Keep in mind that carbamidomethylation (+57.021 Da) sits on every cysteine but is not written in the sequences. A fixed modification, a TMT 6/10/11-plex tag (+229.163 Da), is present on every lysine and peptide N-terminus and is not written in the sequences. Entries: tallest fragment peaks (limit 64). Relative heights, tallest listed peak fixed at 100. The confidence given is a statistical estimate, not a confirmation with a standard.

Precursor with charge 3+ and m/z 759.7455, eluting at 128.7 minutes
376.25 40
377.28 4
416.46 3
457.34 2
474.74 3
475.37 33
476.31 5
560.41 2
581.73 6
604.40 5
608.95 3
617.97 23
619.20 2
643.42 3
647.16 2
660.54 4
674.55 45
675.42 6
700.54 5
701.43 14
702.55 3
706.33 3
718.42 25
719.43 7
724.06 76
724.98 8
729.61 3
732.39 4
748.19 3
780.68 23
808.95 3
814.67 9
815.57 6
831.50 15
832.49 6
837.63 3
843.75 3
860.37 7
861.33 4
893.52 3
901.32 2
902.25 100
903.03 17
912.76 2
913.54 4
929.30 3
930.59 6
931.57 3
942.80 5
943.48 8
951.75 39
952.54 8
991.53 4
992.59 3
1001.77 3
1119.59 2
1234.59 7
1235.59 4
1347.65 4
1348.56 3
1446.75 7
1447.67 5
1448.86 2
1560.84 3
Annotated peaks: [(902.25, "b13^2+"), (724.06, "b10^2+"), (674.55, "b9^2+"), (376.25, "y1"), (951.75, "b14^2+"), (475.37, "y2"), (718.42, "y4"), (617.97, "b8^2+"), (780.68, "b11^2+"), (831.50, "y5"), (701.43, "y4-NH3"), (719.43, "y4 13C"), (1446.75, "b10"), (1234.59, "b8"), (860.37, "b5"), (930.59, "y6"), (1447.67, "b10 13C"), (604.40, "y3"), (476.31, "y2 13C"), (1347.65, "b9"), (991.53, "b6"), (861.33, "b5 13C"), (913.54, "y6-NH3"), (377.28, "y1 13C"), (1235.59, "b8 13C"), (732.39, "b4"), (992.59, "b6 13C"), (1348.56, "b9 13C"), (931.57, "y6 13C"), (702.55, "y4-NH3 13C"), (560.41, "b7^2+"), (1119.59, "b7"), (457.34, "y2-H2O")]
Suggested sequence: EEMLQMQDIVLNEVK
Certainty: 99%
Precursor mass error: -0.7 ppm
Share of listed intensity explained: 79%
Bonds covered: 11 of 14
Source protein: DNA polymerase beta (POLB, P06746)
Protein's organism: Homo sapiens
Observed mass: 2276.215 Da

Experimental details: The sample was taken from Homo sapiens. Recorded for this sample: fraction: 2. The digesting enzyme was trypsin. Spectra from Orbitrap Fusion Lumos, fragmentation method CID. Fragments were measured at unit resolution, so match them within 0.5 m/z.